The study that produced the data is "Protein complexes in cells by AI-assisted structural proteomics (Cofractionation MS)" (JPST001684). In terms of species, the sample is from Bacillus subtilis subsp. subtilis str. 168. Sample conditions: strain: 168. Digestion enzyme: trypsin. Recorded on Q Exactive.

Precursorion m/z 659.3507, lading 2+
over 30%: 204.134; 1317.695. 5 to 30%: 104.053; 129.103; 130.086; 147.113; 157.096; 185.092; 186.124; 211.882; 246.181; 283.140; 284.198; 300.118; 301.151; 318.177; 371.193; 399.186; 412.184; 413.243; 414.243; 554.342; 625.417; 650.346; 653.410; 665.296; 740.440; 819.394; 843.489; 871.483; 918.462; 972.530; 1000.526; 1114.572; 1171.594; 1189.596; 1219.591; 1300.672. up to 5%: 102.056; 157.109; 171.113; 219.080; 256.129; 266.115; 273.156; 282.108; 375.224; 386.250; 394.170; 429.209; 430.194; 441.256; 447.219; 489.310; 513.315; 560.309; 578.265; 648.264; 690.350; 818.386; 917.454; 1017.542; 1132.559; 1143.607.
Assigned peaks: parent (1317.695), y2 (204.134), b9 (1000.526), y3 (318.177), b6 (653.410), y1-H2O (129.103), y1 (147.113), b8 (871.483), y1-NH3 (130.086), b7 (740.440), a9 (972.530), b10 (1114.572), a8 (843.489), y3-NH3 (301.151), a6 (625.417), b11 (1171.594), y6 (665.296), b5 (554.342), parent-H2O^2 (650.346), y2-H2O (186.124), int. GV (157.096), immonium M (104.053), b4 (441.256), y4 (447.219), y4-H2O (429.209), y6-NH3 (648.264), immonium E (102.056), y4-NH3 (430.194), int. SM (219.080), y5 (578.265)
Proposed sequence: RQGVLVSMENGK
Chance of being right: 99%
PTMs: none
Calculated monoisotopic mass: 1316.6871 Da
Mass error: -0.2 ppm
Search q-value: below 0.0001
Protein match: Large ribosomal subunit assembly factor BipA (bipA, O07631)
Organism: Bacillus subtilis